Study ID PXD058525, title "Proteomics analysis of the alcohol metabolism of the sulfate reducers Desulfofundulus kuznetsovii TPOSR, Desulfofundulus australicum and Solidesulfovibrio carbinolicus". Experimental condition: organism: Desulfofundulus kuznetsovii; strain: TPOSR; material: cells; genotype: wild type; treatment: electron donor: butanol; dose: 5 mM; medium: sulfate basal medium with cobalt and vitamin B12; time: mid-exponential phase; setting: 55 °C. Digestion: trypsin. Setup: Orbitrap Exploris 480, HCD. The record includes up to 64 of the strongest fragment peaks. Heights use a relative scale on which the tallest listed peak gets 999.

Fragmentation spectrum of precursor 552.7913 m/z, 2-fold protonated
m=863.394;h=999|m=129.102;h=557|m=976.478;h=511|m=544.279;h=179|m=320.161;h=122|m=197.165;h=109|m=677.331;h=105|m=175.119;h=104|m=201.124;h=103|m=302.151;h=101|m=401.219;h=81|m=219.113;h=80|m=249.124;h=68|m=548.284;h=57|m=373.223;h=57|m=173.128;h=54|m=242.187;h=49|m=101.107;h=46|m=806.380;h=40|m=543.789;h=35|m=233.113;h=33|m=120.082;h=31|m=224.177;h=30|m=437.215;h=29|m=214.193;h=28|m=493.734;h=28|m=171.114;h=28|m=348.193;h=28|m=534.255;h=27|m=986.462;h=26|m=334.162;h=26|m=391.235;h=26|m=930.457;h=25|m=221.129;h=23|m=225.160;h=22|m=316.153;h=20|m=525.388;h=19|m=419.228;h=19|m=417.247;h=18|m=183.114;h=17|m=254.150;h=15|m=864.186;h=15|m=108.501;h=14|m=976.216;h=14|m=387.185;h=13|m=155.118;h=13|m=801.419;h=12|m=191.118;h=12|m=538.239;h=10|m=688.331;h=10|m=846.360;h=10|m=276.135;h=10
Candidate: KIGEEMLER (confidence 99%)
PTMs: none
Molecular formula: C46H81N13O16S
Monoisotopic mass: 1103.5645 Da
Precursor error: +3.2 ppm
Share of listed intensity explained: 56%
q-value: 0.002
Order taken from the database: none
Peak assignments: a1+ 101.107 | int. IG 171.114 | y1+ 175.119 | a2+ 214.193 | b2-H2O+ 224.177 | b2-NH3+ 225.160 | b2+ 242.187 | y3+ 417.247 | p-H2O++ 543.789 | p-NH3++ 544.279 | y4+ 548.284 | y5+ 677.331 | b6+ 688.331 | b7+ 801.419 | y6+ 806.380 | y7-NH3+ 846.360 | y7+ 863.394 | b8+ 930.457 | y8+ 976.478